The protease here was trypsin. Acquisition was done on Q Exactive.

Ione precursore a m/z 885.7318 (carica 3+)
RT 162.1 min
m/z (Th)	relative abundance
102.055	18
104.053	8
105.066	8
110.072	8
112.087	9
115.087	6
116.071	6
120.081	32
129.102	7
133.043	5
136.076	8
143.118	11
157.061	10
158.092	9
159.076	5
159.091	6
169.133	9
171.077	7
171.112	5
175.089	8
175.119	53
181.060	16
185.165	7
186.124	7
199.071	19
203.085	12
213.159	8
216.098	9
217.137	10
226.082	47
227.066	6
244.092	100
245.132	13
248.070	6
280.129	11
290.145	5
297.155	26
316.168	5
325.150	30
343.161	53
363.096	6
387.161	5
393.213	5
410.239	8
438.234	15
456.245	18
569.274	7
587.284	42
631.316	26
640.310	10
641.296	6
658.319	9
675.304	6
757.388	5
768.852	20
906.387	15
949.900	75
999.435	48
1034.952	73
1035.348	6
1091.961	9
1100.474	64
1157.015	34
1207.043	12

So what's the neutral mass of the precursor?
Evaluating 3 × (m/z − 1.00728) gives 2654.174 Da.

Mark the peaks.
175.12 y1 +R
290.15 y2 +D
631.32 y5 +INN
768.85 y13²⁺
906.39 y15²⁺ +C(cam)D
949.90 y16²⁺ +S
999.44 y17²⁺ +V
1034.95 y18²⁺ +A
1100.47 y19²⁺ +M
1157.02 y20²⁺ +L
244.09 b2 +EN
343.16 b3 +V
456.25 b4 +L
587.28 b5 +M
658.32 b6 +A
757.39 b7 +V
158.09 y1-NH3
387.16 y3-NH3
1091.96 y19-NH3²⁺
226.08 b2-H2O
227.07 b2-NH3
325.15 b3-H2O
438.23 b4-H2O
569.27 b5-H2O
640.31 b6-H2O
641.30 b6-NH3
102.06 a1
216.10 a2
143.12 internal-AV-CO
171.11 internal-AV
175.09 internal-MA-CO
185.17 internal-VL-CO
203.09 internal-MA
213.16 internal-VL
217.14 internal-LM-CO
245.13 internal-LM
248.07 internal-SC(cam)
316.17 internal-LMA
363.10 internal-SC(cam)D
104.05 imm(M)
112.09 imm(R-NH3)
120.08 imm(F)
133.04 imm(C(cam))

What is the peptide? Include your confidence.
ENVLMAVSC(cam)DTFDAAREDINNDR
Confidence: 99%

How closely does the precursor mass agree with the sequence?
Theory gives m/z 885.7306; the error is then +1.3 ppm.

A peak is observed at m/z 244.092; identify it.
m/z 244.092 is identified as b2, representing the first 2 residues (EN), charge 1+.

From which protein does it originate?
Major sperm protein (Bm5393, A0A0J9XQ06), residues 67 to 89.

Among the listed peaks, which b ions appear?
b2, b3, b4, b5, b6 and b7.